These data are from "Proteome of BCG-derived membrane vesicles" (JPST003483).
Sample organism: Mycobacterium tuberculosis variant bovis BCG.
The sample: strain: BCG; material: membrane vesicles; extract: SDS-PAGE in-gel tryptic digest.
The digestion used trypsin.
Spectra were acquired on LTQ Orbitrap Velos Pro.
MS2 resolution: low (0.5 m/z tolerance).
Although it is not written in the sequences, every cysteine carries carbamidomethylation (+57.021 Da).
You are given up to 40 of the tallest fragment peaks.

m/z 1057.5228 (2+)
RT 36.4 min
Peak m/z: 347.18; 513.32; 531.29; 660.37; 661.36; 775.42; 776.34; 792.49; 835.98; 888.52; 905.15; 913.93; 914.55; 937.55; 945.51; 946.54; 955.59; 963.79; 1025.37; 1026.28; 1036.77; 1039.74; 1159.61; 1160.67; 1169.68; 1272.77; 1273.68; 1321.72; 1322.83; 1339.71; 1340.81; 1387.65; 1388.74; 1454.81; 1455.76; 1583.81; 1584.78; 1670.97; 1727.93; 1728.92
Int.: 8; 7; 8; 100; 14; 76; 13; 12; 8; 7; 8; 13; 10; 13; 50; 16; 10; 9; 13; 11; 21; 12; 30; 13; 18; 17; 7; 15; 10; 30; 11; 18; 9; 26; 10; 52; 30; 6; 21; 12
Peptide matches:
1. GMVVGSPVDLVDGIDPTDATR (99%)
Elemental formula: C89H148N24O33S
Theoretical neutral mass: 2113.0361 Da
Explained intensity: 91%
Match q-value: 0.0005
Residues whose order the peaks leave open: G1-M2, P7-V8, V11-D12, P16-D18, A19-R21
Matched peaks: 347.18 -> y_3; 660.37 -> y_6; 775.42 -> y_7; 888.52 -> y_8; 945.51 -> y_9; 1159.61 -> y_11; 1272.77 -> y_12; 1387.65 -> y_13; 1583.81 -> y_15; 792.49 -> y_15^2; 1670.97 -> y_16; 835.98 -> y_16^2; 1727.93 -> y_17; 913.93 -> y_18^2; 963.79 -> y_19^2; 531.29 -> b_6; 955.59 -> b_10; 1169.68 -> b_12; 1339.71 -> b_14; 1454.81 -> b_15; 905.15 -> y_18-H2O^2; 513.32 -> b_6-H2O; 937.55 -> b_10-H2O; 1321.72 -> b_14-H2O; 661.36 -> y_6+i; 776.34 -> y_7+i; 946.54 -> y_9+i; 1160.67 -> y_11+i; 1273.68 -> y_12+i; 1322.83 -> b_14-H2O+i; 1340.81 -> b_14+i; 1388.74 -> y_13+i; 1455.76 -> b_15+i; 1584.78 -> y_15+i; 1728.92 -> y_17+i